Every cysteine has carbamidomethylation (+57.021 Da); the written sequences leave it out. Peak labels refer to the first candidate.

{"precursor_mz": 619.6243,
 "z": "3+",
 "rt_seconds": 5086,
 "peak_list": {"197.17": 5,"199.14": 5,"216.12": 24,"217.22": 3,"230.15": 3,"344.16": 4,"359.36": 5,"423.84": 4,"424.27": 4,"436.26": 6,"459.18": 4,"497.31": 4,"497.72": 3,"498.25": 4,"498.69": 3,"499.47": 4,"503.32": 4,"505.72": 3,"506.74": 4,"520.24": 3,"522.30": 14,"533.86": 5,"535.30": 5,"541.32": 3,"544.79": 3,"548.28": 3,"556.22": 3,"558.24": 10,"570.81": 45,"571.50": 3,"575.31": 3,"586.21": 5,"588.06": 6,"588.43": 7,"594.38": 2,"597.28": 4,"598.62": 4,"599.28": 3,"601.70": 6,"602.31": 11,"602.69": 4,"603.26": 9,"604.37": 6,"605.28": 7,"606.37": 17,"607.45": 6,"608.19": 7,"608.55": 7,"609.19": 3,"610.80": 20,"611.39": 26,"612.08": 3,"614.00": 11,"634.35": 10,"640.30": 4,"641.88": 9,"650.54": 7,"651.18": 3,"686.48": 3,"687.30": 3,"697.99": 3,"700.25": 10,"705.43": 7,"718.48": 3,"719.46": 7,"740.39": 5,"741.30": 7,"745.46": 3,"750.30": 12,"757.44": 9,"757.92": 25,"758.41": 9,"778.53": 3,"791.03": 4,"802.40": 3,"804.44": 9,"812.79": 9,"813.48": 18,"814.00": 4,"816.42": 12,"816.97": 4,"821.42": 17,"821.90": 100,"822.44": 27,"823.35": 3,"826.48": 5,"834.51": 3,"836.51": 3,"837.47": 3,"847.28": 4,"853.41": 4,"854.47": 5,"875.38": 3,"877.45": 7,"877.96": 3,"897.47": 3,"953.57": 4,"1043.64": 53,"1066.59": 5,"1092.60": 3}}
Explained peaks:
y3 359.36
y12 2+ 700.25
y13 2+ 757.44
b2 216.12
b3 344.16
b4 459.18
b5 558.24
b6 687.30
b7 758.41
b13 2+ 750.30
y7-NH3 822.44
y14 2+ or y7-H2O 821.42
parent-H2O 3+ 614.00
y7-NH3 isotope 823.35
Proposed peptides:
1. SQQDVEAMEHEVDVLK | fairly high, 90%
Modifications: none
Elemental formula: C77H125N21O30S
Calculated monoisotopic mass: 1855.8622 Da
Precursor mass error: -6.0 ppm
Cleavages seen: 7 of 15
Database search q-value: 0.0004
Organism: Prymnesium parvum
Measured neutral mass: 1855.851 Da
Order not shown by the fragments: S1-Q2, M8-D13, V14-K16

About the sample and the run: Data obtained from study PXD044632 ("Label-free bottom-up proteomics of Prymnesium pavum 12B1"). The sample analysed here came from Prymnesium parvum. Conditions of this sample: strain: 12B1; material: lyophilized cell pellet; extract: tryptic peptides (urea/SDS lysate). The peptides result from digestion with trypsin. The instrument in this experiment was Orbitrap Fusion; ions were fragmented by CID. The fragment scans are low resolution (about ±0.5 m/z).